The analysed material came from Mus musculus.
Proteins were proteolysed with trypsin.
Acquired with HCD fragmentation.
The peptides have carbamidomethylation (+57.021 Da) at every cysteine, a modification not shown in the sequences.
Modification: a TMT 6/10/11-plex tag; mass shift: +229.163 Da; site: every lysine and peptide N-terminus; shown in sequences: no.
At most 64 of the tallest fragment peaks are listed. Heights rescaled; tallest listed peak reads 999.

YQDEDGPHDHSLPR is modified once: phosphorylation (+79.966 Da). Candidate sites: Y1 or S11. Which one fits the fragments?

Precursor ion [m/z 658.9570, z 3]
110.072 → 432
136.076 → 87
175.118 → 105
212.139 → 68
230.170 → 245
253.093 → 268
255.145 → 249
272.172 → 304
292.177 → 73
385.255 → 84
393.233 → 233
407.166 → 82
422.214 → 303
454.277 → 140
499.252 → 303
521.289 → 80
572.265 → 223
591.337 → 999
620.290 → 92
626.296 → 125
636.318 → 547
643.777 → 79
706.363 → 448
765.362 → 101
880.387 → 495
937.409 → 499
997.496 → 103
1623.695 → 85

S11 is the site: YQDEDGPHDHS(+79.97)LPR. Localization to S11 is in line with b_3 at 636.318, b_5 at 880.387 and b_6 at 937.409; localization to Y1 is not.

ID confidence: 99%
Annotation: y_5-H3PO4 at 591.34, b_3 at 636.32, b_6 at 937.41, b_5 at 880.39, y_6-H3PO4 at 706.36, immonium H at 110.07, y_2 at 272.17, y_7-H3PO4++ at 422.21, y_9-H3PO4++ at 499.25, internal HD at 253.09, y_2-NH3 at 255.15, tag ion at 230.17, b_1 at 393.23, y_4-H3PO4 at 454.28, precursor-H3PO4+++ at 626.30, y_1 at 175.12, y_9-H3PO4 at 997.50, b_4 at 765.36, immonium Y at 136.08, y_3 at 385.26, internal DGPH at 407.17, b_2 at 521.29, b_9++ at 643.78